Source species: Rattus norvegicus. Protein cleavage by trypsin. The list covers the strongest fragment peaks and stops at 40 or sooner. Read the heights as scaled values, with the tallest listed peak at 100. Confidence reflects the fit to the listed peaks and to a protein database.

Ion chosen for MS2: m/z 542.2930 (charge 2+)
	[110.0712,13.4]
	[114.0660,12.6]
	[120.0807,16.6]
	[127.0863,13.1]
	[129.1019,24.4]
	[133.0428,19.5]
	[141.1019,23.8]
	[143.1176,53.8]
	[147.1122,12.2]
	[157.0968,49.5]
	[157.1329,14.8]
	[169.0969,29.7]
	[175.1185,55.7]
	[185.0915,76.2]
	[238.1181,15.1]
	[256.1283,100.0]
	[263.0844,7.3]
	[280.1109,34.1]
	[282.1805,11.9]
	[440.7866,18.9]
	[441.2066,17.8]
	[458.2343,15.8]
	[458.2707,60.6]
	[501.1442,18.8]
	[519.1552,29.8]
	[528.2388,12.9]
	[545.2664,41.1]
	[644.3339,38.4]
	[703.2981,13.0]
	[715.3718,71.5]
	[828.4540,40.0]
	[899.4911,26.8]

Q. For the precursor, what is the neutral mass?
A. The m/z less the proton mass (1.00728), all multiplied by 2, is 1082.571 Da.

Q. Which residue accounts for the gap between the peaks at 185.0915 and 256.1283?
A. It works out to 71.0368, which fits alanine (A) (residue mass 71.0371).

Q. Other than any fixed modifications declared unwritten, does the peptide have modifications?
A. Negative.

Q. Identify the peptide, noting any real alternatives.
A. SPALAVSPGER
Estimated confidence: near certain
Alternatives: none close

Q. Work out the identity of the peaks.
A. 141.1019 is int. PA-CO; 157.0968 is a2; 169.0969 is int. PA; 175.1185 is y1; 185.0915 is b2; 238.1181 is b3-H2O; 256.1283 is b3; 282.1805 is int. PAL; 441.2066 is y4-NH3; 458.2343 is y4; 528.2388 is y5-NH3; 545.2664 is y5; 644.3339 is y6; 715.3718 is y7; 828.4540 is y8; 899.4911 is y9

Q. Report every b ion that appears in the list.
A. b2 and b3.

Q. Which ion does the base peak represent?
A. It is b3 at m/z 256.1283: the first 3 residues (SPA), charge 1+.